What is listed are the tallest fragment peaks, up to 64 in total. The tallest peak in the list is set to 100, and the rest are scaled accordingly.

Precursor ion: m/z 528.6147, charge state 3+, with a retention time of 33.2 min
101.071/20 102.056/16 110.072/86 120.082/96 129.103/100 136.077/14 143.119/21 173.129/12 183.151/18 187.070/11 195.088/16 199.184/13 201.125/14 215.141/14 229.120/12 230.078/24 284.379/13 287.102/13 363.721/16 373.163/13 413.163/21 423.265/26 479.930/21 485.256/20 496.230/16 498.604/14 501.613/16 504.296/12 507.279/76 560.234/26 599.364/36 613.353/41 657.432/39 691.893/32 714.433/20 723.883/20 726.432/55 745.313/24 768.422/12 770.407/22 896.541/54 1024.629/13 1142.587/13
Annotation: 485.256 [y3 +RYF], 613.353 [y4 +K], 726.432 [y5 +L], 363.721 [y5 2+], 896.541 [y7 +GL], 723.883 [y12 2+], 195.088 [b2 +HG], 413.163 [b4 +M(ox)A], 560.234 [b5 +F], 745.313 [b7 +QG], 373.163 [b7 2+], 504.296 [y8-NH3 2+], 496.230 [b5-CH4SO], 507.279 [p-CH4SO 3+], 101.071 [imm. Q], 110.072 [imm. H], 120.082 [imm. F], 136.077 [imm. Y]
Proposed peptide: HGM(ox)AFQGLLKRYF
Confidence in the match: very strong, 99%
Formula: C74H110N20O17S; Calculated monoisotopic mass: 1582.8079 Da; Precursor mass error: +9.1 ppm; Explained intensity: 54%; Bond coverage: 9 of 12; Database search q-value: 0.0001; Source protein: Ferritin- like diiron domain protein (DEACI_0288, A0A8S0WDX7); Neutral mass: 1582.822 Da; Residues the ladder does not order: M3-A4, R11-F13

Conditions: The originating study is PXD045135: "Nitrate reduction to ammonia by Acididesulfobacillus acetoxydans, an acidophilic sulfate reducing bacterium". Organism of origin: Acididesulfobacillus acetoxydans. Experimental condition: strain: DSM 29876; material: cells; medium: anoxic basal medium with glycerol and yeast extract; time: mid-exponential phase; treatment: sulfate as electron acceptor (20 mM sulfate). Digestion was done with trypsin. The instrument in this experiment was Orbitrap Exploris 480; ions were fragmented by HCD.